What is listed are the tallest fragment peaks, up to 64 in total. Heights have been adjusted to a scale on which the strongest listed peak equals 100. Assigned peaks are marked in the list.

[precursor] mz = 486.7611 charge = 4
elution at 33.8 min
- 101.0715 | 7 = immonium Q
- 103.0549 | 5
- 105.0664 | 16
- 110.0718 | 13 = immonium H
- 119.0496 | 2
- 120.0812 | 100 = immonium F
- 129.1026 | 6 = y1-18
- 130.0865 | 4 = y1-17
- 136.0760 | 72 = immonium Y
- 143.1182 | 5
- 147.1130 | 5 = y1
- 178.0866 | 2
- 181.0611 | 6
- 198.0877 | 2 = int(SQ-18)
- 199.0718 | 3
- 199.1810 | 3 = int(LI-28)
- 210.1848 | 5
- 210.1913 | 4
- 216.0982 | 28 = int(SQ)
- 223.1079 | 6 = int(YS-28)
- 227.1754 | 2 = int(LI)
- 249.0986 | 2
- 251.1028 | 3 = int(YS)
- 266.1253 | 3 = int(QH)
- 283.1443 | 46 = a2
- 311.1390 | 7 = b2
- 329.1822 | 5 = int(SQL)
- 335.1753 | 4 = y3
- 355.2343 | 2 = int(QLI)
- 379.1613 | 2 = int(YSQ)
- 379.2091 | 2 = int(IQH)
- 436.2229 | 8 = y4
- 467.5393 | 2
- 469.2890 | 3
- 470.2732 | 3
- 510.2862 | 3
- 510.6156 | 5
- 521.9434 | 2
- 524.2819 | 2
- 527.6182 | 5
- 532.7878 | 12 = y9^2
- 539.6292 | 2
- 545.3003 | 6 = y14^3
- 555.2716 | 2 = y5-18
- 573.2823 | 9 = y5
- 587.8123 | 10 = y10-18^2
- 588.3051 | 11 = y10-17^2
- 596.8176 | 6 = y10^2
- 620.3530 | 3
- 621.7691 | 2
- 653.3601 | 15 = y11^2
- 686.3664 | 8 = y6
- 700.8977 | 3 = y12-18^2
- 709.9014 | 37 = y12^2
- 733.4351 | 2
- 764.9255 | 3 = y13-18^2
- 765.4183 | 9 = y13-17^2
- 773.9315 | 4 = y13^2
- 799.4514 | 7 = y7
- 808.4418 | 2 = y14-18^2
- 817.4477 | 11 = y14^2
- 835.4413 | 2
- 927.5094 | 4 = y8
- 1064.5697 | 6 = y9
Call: FYSQLIQHQIIHTGMK
Posterior probability: 99%
Close rivals: none close
Mods: none | Calculated mass: 1943.0087 Da | Matched intensity: 85% | Backbone bonds with an ion: 13 of 15 | Source protein: Zinc finger protein 404 (ZNF404, Q494X3) | Protein positions: 198-213 | Species: Homo sapiens | Order not shown by the fragments: F1-Y2, G14-M15

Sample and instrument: Species sampled: Homo sapiens. Conditions of this sample: strain: U2OS; material: cells; method: Q Exactive HF; fraction: F6. Protease: trypsin. Ions fragmented via HCD.